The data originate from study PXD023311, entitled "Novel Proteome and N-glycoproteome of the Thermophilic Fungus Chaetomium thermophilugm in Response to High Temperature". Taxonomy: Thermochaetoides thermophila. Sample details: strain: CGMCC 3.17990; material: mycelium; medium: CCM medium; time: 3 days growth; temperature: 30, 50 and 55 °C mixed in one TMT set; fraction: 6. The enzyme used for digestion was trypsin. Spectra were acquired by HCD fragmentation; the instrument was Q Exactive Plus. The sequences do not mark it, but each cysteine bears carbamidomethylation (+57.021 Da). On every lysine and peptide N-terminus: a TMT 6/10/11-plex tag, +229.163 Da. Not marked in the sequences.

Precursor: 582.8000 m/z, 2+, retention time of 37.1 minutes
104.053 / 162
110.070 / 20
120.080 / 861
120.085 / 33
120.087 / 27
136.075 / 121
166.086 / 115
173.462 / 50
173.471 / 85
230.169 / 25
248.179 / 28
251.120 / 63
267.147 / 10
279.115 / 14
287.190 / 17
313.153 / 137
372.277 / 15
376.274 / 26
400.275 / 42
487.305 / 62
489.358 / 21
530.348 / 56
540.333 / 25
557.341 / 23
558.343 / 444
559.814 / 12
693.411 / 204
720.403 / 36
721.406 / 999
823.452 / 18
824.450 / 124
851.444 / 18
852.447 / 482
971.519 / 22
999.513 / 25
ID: GLSAYMFF
Est. probability: 0.99
Mods: only the fixed ones
Error: -2.9 ppm
Bonds covered: 7 of 7
Protein match: Non-histone chromosomal protein 6 (CTHT_0010300, G0S0K1)
Taxon: Chaetomium thermophilum
Observed mass: 1163.585 Da
Termini: one end was not made by the enzyme
Annotated peaks: 104.053 Imm-M; 120.080 Imm-F; 136.075 Imm-Y; 166.086 y1+; 230.169 cleaved tag; 251.120 MF-CO internal; 279.115 MF internal; 287.190 b1+; 313.153 y2+; 372.277 a2+; 400.275 b2+; 487.305 b3+; 530.348 a4+; 540.333 b4-H2O+; 558.343 b4+; 693.411 a5+; 721.406 b5+; 824.450 a6+; 852.447 b6+; 971.519 a7+; 999.513 b7+